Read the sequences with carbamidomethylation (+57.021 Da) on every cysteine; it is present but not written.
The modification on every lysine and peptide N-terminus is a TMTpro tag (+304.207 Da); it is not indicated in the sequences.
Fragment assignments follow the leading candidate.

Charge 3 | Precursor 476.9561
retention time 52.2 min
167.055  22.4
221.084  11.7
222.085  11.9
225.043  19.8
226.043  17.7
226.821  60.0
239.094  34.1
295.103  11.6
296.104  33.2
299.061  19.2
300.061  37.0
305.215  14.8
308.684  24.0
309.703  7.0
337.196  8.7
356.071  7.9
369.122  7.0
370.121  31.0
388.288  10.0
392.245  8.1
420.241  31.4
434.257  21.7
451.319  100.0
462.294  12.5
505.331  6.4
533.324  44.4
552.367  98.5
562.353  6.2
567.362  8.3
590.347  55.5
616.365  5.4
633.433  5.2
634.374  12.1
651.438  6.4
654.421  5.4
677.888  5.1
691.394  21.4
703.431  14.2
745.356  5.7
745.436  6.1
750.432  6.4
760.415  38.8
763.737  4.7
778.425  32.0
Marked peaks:
- 305.215: tag ion
- 392.245: a1
- 420.241: b1
- 451.319: y1
- 505.331: a2
- 533.324: b2
- 552.367: y2
- 616.365: b3-H2O
- 634.374: b3
- 651.438: y3
- 691.394: b4
- 750.432: a5
- 760.415: b5-H2O
- 778.425: b5
Best candidate: DLTGSVTK
Certainty: almost certain
Mods: only the fixed ones | Calculated monoisotopic mass: 1427.8481 Da | Matched intensity: 45% | Backbone bonds with an ion: 7 of 7 | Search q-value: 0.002

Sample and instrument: Digest: trypsin. The measurements were made on Orbitrap Fusion Lumos.